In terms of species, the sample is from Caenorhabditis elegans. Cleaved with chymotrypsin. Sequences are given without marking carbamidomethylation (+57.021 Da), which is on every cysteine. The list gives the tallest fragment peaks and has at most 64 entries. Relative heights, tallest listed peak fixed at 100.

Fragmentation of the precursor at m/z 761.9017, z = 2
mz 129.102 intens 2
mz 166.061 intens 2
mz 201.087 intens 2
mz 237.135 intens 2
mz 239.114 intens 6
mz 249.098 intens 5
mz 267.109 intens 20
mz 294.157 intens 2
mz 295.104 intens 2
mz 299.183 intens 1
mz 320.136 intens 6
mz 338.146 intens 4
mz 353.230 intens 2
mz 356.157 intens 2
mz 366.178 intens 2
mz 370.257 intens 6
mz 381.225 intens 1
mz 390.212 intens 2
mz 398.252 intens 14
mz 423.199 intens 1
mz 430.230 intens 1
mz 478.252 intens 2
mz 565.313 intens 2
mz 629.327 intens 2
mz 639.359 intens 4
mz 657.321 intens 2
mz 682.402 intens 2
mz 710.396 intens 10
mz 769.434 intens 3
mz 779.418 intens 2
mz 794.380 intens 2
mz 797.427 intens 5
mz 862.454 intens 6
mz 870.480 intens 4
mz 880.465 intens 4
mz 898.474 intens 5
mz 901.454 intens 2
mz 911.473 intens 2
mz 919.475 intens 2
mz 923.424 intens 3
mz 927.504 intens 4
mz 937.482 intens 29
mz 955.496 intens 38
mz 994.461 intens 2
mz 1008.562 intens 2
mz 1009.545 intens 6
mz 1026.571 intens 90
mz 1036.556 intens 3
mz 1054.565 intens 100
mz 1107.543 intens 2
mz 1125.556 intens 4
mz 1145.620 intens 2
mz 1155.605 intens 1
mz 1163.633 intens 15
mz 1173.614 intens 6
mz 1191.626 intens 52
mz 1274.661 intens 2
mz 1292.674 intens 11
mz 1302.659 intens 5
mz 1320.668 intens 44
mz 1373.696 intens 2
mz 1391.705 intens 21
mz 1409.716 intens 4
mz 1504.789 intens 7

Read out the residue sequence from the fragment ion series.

The neutral mass is 1521.789 Da for the 2+ precursor at m/z 761.9017.

The b ladder begins at 1.007 (a proton) and is read from the N-terminus:
b? 299.183: +298.176 = a gap that this step does not resolve
b? 398.252: +99.069 = V
b? 639.359: +241.107 = a gap that this step does not resolve
b? 710.396: +71.037 = A
b? 797.427: +87.031 = S
b? 898.474: +101.047 = T
b? 955.496: +57.022 = G
b? 1054.565: +99.069 = V
b? 1191.626: +137.061 = H
b? 1320.668: +129.042 = E
b? 1391.705: +71.037 = A
Step from the last b ion to MH+ less water: 113.08 = L/I

Sequence with mass gaps: (298.176 Da)V(241.107 Da)ASTGVHEAL. Leu and Ile weigh the same, so both are written L.

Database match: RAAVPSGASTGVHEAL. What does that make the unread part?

RAA accounts for the 298.176 gap (calc. 298.175).
PSG accounts for the 241.107 gap (calc. 241.106).
Total: 1521.790 Da calculated, 1521.789 Da from the precursor.

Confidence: 99%
What each peak is:
int EA: 201.09
int VH: 237.14
int HE-CO: 239.11
int HE-H2O: 249.10
int HE: 267.11
int GVH: 294.16
b3: 299.18
int HEA-H2O: 320.14
int HEA: 338.15
int VHE: 366.18
a4: 370.26
b4-NH3: 381.23
b9-H2O²⁺: 390.21
b4: 398.25
int GVHE: 423.20
b11²⁺: 478.25
b6-NH3: 565.31
b7: 639.36
a8: 682.40
b8: 710.40
a9: 769.43
b9-H2O: 779.42
b9: 797.43
a10: 870.48
b10-H2O: 880.47
b10: 898.47
a11: 927.50
b11-H2O: 937.48
b11: 955.50
a12: 1026.57
b12-H2O: 1036.56
b12: 1054.57
y12-H2O: 1107.54
y12: 1125.56
a13: 1163.63
b13-H2O: 1173.61
b13: 1191.63
a14: 1292.67
b14-H2O: 1302.66
b14: 1320.67
b15-H2O: 1373.70
b15: 1391.71